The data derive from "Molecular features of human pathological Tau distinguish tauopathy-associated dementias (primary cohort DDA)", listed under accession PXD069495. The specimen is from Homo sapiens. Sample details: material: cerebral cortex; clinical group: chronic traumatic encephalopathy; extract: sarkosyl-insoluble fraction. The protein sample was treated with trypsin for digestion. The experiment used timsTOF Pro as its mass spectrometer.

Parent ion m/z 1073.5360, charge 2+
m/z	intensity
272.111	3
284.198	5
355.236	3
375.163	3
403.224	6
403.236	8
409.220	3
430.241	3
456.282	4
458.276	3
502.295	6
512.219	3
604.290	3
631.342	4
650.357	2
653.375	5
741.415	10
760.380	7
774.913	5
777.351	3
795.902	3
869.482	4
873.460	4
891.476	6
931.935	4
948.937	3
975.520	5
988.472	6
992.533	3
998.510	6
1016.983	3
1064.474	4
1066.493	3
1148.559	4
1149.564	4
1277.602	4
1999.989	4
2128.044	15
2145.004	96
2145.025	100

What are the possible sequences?
AVLLASDAQEC[Propionamide]TLEEVVER, 99%

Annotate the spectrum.
741.415: b8
760.380: y6
502.295: y4
988.472: y17 2+
998.510: b10
403.224: y3
284.198: b3
631.342: y5
931.935: y16 2+
1149.564: y9 isotope
1277.602: y10
869.482: b9
873.460: y7
1148.559: y9

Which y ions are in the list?
y3, y4, y5, y6, y7, y9, y10, y16 and y17.